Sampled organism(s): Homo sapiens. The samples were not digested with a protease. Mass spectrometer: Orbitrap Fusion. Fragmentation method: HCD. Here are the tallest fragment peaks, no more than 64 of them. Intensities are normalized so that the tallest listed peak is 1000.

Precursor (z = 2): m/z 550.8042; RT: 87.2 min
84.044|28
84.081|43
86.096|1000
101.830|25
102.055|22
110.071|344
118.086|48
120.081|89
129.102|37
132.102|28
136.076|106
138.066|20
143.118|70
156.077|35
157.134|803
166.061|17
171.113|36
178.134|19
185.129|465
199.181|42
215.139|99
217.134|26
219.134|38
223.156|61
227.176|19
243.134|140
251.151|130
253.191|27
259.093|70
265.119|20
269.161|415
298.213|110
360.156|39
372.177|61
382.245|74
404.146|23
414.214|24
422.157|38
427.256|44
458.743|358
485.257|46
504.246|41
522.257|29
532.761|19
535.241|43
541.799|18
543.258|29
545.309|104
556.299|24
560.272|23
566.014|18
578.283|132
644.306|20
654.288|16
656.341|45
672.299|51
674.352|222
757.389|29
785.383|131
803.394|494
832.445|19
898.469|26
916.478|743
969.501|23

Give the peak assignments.
132.102 -> y1 +L, 269.161 -> y2 +H, 382.245 -> y3 +L, 545.309 -> y4 +Y, 674.352 -> y5 +E, 803.394 -> y6 +E, 916.478 -> y7 +I, 458.743 -> y7^2, 185.129 -> b2 +AI, 298.213 -> b3 +I, 427.256 -> b4 +E, 556.299 -> b5 +E, 832.445 -> b7 +YL, 969.501 -> b8 +H, 485.257 -> b8^2, 251.151 -> y2-18, 656.341 -> y5-18, 785.383 -> y6-18, 898.469 -> y7-18, 157.134 -> a2, 541.799 -> precursor-18^2, 199.181 -> int II-28, 215.139 -> int IE-28, 227.176 -> int II, 243.134 -> int IE, 259.093 -> int EE, 372.177 -> int IEE, 404.146 -> int EEY-18, 414.214 -> int YLH, 422.157 -> int EEY, 535.241 -> int IEEY, 543.258 -> int EYLH, 84.044 -> imm(E-18), 86.096 -> imm(L/I), 102.055 -> imm(E), 110.071 -> imm(H), 136.076 -> imm(Y)

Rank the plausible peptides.
#1 AIIEEYLHL (firm)

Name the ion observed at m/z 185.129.
That's b2 at m/z 185.129, in other words the first 2 residues (AI), charge 1+.

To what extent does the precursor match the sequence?
Calculated m/z 550.8030 implies an error of +2.3 ppm.